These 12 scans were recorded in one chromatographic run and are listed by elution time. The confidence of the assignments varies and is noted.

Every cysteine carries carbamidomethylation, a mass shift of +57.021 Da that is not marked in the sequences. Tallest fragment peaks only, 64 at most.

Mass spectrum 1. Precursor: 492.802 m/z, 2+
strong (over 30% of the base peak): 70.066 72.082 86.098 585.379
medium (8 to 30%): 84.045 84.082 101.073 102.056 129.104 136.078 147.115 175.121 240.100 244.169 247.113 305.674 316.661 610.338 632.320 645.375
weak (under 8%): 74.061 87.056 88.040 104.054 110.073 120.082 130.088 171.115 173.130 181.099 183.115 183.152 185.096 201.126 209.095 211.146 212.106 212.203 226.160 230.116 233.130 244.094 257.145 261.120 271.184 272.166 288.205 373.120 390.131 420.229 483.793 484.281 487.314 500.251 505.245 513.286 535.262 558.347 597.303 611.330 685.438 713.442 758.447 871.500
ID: LGTQPTVLR, probability 65%
Assigned peaks: 70.07 is imm(P) | 72.08 is imm(V) | 74.06 is imm(T) | 84.05 is imm(Q-NH3) | 86.10 is imm(L/I) | 101.07 is imm(Q) | 171.12 is b2 | 173.13 is TV-CO internal | 175.12 is y1 | 183.12 is TV-H2O internal | 201.13 is TV internal | 212.11 is TQ-H2O internal | 230.12 is TQ internal | 244.17 is a3 | 271.18 is y2-NH3 | 272.17 is b3 | 288.21 is y2 | 483.79 is parent-H2O(2+) | 484.28 is parent-NH3(2+) | 585.38 is y5 | 713.44 is y6 | 871.50 is y8

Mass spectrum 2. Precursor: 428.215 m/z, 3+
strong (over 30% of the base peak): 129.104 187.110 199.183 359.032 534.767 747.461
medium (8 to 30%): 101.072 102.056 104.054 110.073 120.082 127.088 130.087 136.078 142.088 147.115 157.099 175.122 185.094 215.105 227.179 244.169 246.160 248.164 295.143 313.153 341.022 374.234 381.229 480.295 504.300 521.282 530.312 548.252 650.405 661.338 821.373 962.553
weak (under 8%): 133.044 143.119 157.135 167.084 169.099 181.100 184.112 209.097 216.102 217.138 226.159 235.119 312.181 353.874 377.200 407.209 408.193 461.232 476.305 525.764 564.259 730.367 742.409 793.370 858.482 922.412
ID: DVFREDLCTK, probability 99%
Assigned peaks: 102.06 is imm(E) | 120.08 is imm(F) | 129.10 is y1-H2O | 130.09 is y1-NH3 | 133.04 is imm(C(cam)) | 147.12 is y1 | 187.11 is a2 | 215.11 is b2 | 248.16 is y2 | 408.19 is y3 | 461.23 is y7(2+) | 521.28 is y4 | 525.76 is y8-H2O(2+) | 534.77 is y8(2+) | 548.25 is FRED internal

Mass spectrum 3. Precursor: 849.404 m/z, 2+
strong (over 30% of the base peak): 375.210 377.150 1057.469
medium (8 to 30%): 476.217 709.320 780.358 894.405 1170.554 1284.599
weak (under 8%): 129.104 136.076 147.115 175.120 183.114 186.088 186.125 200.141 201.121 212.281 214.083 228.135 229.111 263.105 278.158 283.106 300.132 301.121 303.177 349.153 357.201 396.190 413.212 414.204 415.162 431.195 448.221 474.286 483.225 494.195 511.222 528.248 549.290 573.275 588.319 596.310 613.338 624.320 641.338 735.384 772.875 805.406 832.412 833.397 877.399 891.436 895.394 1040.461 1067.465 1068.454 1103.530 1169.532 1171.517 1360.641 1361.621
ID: LDGQNIYNACCTLR, probability 99%
Assigned peaks: 136.08 is imm(Y) | 175.12 is y1 | 300.13 is GQN internal | 301.12 is DGQ internal | 349.15 is YNA internal | 396.19 is b4-H2O | 414.20 is b4 | 415.16 is DGQN internal | 511.22 is b5-NH3 | 528.25 is b5 | 549.29 is y4 | 613.34 is a6 | 641.34 is b6 | 709.32 is y5 | 780.36 is y6 | 894.41 is y7 | 1057.47 is y8 | 1170.55 is y9 | 1284.60 is y10

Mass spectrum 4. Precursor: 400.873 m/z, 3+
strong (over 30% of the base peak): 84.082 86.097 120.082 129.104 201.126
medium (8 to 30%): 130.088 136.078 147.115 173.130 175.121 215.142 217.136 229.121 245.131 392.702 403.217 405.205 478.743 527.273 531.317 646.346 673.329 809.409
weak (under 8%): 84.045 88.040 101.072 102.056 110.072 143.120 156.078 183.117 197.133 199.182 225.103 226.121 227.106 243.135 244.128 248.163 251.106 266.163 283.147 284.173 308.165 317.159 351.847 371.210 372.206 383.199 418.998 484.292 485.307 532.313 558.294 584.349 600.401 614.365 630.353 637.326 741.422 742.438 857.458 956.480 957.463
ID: FPFYDKPMR, probability 99%
Assigned peaks: 84.08 is imm(K-NH3) | 88.04 is imm(D) | 120.08 is imm(F) | 136.08 is imm(Y) | 175.12 is y1 | 217.14 is a2 | 245.13 is b2 | 266.16 is y4(2+) | 351.85 is y8(3+) | 403.22 is y3 | 405.21 is y6(2+) | 478.74 is y7(2+) | 527.27 is y8(2+) | 531.32 is y4 | 646.35 is y5 | 809.41 is y6 | 956.48 is y7

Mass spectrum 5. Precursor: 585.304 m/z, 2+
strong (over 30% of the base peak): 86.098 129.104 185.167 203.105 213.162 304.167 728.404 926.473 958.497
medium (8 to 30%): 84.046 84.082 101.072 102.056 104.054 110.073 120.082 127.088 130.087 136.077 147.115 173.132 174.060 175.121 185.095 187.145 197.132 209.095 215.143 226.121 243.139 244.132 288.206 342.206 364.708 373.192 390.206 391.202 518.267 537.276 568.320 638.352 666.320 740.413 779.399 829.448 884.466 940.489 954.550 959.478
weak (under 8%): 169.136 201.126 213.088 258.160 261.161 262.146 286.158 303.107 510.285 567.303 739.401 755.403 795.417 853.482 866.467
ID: KDFFPETGTK, probability 35%
Assigned peaks: 84.05 is imm(E-H2O) | 84.08 is imm(K-NH3) | 102.06 is imm(E) | 120.08 is imm(F) | 129.10 is y1-H2O | 130.09 is y1-NH3 | 147.12 is y1 | 226.12 is b2-H2O | 244.13 is b2 | 373.19 is b3-H2O | 390.21 is y7(2+) | 391.20 is b3 | 779.40 is y7 | 926.47 is y8

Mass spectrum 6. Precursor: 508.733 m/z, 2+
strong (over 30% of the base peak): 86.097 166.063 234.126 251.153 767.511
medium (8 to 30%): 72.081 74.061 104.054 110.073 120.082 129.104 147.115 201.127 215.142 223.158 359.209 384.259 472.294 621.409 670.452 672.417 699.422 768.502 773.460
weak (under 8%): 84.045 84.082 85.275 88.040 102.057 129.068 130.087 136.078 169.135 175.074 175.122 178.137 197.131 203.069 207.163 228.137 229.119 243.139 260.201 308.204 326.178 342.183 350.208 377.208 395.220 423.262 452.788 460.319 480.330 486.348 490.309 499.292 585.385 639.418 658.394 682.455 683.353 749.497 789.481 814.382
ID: DSMMEYLK, probability 60%
Assigned peaks: 84.05 is imm(E-H2O) | 84.08 is imm(K-NH3) | 86.10 is imm(L/I) | 88.04 is a1 | 102.06 is imm(E) | 104.05 is imm(M) | 129.10 is y1-H2O | 130.09 is y1-NH3 | 136.08 is imm(Y) | 147.12 is y1 | 175.07 is a2 | 203.07 is b2 | 260.20 is y2 | 342.18 is y5(2+) | 423.26 is y3 | 683.35 is y5 | 814.38 is y6

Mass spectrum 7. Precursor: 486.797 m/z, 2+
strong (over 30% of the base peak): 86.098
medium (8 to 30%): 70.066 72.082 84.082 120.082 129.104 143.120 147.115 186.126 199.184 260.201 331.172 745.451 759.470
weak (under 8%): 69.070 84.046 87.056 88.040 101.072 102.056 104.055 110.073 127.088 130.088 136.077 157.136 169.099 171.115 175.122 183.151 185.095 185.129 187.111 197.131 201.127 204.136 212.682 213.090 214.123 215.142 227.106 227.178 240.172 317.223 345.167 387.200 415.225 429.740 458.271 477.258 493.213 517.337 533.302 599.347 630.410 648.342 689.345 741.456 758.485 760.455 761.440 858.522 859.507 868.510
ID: NVELSLLGK, probability 90%
Assigned peaks: 72.08 is imm(V) | 84.05 is imm(E-H2O) | 84.08 is imm(K-NH3) | 86.10 is imm(L/I) | 87.06 is a1 | 102.06 is imm(E) | 129.10 is y1-H2O | 130.09 is y1-NH3 | 143.12 is LG-CO internal | 147.12 is y1 | 171.12 is LG internal | 186.13 is a2 | 187.11 is y2-NH3 | 199.18 is LL-CO internal | 201.13 is LS internal | 204.14 is y2 | 214.12 is b2 | 227.18 is LL internal | 317.22 is y3 | 517.34 is y5 | 630.41 is y6 | 741.46 is y7-H2O | 759.47 is y7 | 858.52 is y8

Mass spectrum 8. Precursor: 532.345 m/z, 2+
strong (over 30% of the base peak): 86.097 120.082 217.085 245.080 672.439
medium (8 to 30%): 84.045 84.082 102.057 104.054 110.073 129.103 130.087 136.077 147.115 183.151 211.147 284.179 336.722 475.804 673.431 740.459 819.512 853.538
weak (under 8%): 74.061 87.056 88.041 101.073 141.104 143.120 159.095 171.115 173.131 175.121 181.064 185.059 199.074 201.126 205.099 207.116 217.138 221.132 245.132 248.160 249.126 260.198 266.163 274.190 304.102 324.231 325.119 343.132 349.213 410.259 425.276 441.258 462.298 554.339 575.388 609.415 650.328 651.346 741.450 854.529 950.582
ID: LPLMVIIHK, probability 99%
Assigned peaks: 84.08 is imm(K-NH3) | 86.10 is imm(L/I) | 104.05 is imm(M) | 110.07 is imm(H) | 129.10 is y1-H2O | 130.09 is y1-NH3 | 147.12 is y1 | 183.15 is a2 | 211.15 is b2 | 266.16 is y2-H2O | 284.18 is y2 | 324.23 is b3 | 441.26 is PLMV internal | 475.80 is y8(2+) | 554.34 is b5 | 609.42 is y5 | 740.46 is y6 | 853.54 is y7 | 950.58 is y8

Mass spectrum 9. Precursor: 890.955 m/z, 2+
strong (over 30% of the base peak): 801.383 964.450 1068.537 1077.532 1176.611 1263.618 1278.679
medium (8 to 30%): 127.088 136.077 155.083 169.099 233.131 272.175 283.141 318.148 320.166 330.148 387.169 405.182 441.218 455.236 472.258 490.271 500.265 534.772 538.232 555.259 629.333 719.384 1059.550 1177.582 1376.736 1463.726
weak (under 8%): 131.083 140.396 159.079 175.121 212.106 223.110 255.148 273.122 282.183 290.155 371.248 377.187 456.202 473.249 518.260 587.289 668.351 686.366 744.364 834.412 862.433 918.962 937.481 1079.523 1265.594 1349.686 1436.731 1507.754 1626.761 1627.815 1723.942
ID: GPYSISVLYGDEEVPR, probability 99%
Assigned peaks: 127.09 is a2 | 136.08 is imm(Y) | 155.08 is b2 | 175.12 is y1 | 255.15 is y2-NH3 | 272.18 is y2 | 290.16 is a3 | 318.15 is b3 | 371.25 is y3 | 377.19 is a4 | 387.17 is b4-H2O | 405.18 is b4 | 587.29 is b6-H2O | 629.33 is y5 | 686.37 is b7-H2O | 744.36 is y6 | 801.38 is y7 | 862.43 is y15(2+) | 964.45 is y8 | 1077.53 is y9 | 1176.61 is y10

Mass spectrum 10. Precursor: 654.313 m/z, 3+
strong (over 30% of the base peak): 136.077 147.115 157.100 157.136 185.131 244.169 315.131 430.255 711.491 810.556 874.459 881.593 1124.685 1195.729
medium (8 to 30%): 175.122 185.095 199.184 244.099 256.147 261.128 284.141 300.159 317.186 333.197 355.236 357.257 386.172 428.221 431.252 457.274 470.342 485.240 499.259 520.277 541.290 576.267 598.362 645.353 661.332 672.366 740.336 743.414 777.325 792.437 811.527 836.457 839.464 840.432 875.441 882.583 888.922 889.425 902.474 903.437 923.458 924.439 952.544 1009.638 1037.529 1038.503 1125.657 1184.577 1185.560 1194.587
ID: SPYYEHFYMALEPWK, probability 99%
Assigned peaks: 136.08 is imm(Y) | 147.12 is y1 | 157.10 is a2 | 185.10 is b2 | 333.20 is y2 | 430.26 is y3 | 541.29 is y4-H2O | 661.33 is y10(2+) | 743.41 is y6 | 777.33 is b6 | 874.46 is y7 | 888.92 is y13(2+) | 889.43 is y13(2+) isotope | 1037.53 is y8 | 1184.58 is y9

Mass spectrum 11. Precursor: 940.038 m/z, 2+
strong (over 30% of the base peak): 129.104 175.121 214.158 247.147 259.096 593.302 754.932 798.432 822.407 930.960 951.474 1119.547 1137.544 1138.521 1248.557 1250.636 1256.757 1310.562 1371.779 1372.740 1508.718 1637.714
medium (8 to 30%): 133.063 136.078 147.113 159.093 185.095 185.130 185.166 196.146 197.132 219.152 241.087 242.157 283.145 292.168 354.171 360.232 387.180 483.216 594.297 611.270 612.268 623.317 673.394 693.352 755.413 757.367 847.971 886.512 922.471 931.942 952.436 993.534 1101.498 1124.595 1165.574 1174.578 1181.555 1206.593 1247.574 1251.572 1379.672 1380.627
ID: ALVSHN[+0.9840]GSLINVGSLLQR, probability 85%
Assigned peaks: 175.12 is y1 | 185.13 is b2 | 623.32 is b6 | 673.39 is y6 | 754.93 is y14(2+) | 798.43 is y15(2+) | 847.97 is y16(2+) | 886.51 is y8 | 993.53 is b10 | 1256.76 is y12 | 1371.78 is y13

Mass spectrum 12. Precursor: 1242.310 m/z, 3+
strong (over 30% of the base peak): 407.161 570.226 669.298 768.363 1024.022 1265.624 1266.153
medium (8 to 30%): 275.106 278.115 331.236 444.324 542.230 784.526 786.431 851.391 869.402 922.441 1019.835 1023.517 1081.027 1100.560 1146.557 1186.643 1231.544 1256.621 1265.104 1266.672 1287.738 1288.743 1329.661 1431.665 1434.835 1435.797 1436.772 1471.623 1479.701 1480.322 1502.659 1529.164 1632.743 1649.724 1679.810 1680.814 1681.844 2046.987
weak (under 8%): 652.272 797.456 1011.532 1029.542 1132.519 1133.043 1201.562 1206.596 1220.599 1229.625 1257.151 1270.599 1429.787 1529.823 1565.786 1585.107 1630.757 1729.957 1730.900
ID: unidentified

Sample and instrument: The sample was obtained from Homo sapiens. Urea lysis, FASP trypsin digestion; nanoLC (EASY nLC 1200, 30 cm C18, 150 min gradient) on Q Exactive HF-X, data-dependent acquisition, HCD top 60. Sample conditions: strain: HK-2; material: cells; treatment: sodium oxalate. Digestion of the proteins employed trypsin. Fragmentation used: HCD.